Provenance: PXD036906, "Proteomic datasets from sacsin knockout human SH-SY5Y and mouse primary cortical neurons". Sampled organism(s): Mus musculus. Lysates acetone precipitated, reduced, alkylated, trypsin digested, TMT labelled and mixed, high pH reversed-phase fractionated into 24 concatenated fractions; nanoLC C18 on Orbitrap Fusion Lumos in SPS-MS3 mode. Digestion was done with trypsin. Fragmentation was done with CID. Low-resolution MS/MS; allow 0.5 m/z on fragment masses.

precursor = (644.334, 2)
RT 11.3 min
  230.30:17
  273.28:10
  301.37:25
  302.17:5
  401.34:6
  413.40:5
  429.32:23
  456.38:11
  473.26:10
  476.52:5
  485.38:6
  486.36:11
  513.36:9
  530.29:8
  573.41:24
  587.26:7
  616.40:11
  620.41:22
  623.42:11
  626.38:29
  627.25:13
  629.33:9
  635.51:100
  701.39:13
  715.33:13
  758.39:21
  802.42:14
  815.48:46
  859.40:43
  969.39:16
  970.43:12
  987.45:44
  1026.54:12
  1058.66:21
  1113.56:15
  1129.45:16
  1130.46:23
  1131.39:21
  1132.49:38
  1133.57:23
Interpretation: (tmt)-AQGSAGGGPGGSR (99%)
PTMs: a TMT 6/10/11-plex tag on the N-terminus | Theoretical neutral mass: 1286.6530 Da | Explained intensity: 64% | Cleavages seen: 9 of 12 | Taxon: Mus musculus | Stretches of unproven order: A5-G6, P9-G11
Fragment assignments: 273.28 -> a1+, 401.34 -> a2+, 429.32 -> b2+, 473.26 -> y5+, 485.38 -> y12-H2O++, 486.36 -> b3+, 530.29 -> y6+, 573.41 -> b4+, 587.26 -> y7+, 616.40 -> a5+, 626.38 -> b5-H2O+, 627.25 -> b5-H2O+ M+1, 635.51 -> parent-H2O++, 701.39 -> b6+, 715.33 -> y9+, 758.39 -> b7+, 802.42 -> y10+, 815.48 -> b8+, 859.40 -> y11+, 969.39 -> b10+ or y12-H2O+, 987.45 -> y12+, 1026.54 -> b11+, 1113.56 -> b12+